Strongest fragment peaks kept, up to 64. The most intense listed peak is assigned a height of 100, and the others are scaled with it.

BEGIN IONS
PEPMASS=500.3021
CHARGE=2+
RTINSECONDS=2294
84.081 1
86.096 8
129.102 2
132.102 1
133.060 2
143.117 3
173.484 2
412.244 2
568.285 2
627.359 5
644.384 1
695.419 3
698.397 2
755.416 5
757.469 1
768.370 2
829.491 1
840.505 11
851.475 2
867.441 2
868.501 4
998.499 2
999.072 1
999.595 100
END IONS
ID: GLKRGDQIL
Confidence: 0.50
Alternatives: GLKRGDQLL, probability 0.50
Mass alone cannot separate the I and L versions.
Observed mass: 998.590 Da
Fragment matches (top candidate):
immonium K-NH3: 84.081
immonium L/I: 86.096
y1: 132.102
a2: 143.117
b6: 627.359
b7: 755.416
y7: 829.491
a8: 840.505
b8-NH3: 851.475
b8: 868.501
prec: 999.595

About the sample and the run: Organism(s): Homo sapiens. Sample details: run type: fraction series; strain: SK-N-MC expressing HLA-A*02:01; material: cells; health: Ewing sarcoma; treatment: untreated; extract: HLA class I peptides (bb7.2 immunoprecipitation); fraction: 8. Sample preparation did not include digestion with a protease. Instrument used: Orbitrap Fusion.